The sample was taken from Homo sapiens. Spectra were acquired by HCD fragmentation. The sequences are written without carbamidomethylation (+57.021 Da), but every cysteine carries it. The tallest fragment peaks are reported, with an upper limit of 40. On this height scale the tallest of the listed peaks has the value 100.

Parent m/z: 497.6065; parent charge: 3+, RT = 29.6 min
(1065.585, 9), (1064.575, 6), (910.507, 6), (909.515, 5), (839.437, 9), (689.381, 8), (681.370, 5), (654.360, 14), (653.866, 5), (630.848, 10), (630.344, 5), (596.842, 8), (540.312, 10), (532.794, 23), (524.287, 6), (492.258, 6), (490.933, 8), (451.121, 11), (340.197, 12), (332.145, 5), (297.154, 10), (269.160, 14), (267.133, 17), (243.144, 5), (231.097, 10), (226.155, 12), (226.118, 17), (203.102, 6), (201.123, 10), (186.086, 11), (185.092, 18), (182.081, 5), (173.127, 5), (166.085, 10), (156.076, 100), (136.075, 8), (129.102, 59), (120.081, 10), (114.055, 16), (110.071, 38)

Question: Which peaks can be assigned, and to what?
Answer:
156.076,y1 +H
269.160,y2 +L
340.197,y3 +A
540.312,y5 +SL
654.360,y6 +N
839.437,y8 +GQ
1064.575,y10 +PK
532.794,y10(2+)
596.842,y11(2+) +K
653.866,y12(2+) +N
689.381,y13(2+) +A
114.055,b1 +[Acetyl]-A
185.092,b2 +A
173.127,internal-SL-CO
186.086,internal-AN
201.123,internal-SL
226.155,internal-KP
243.144,internal-NK
110.071,imm(H)

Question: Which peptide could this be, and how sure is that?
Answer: [Acetyl]-AANKPKGQNSLALH (confidence 99%)

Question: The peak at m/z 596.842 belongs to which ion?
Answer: For m/z 596.842, the assignment is y11(2+): the last 11 residues (KPKGQNSLALH), charge 2+.

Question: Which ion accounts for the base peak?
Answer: m/z 156.076 is y1: the last residue (H), charge 1+.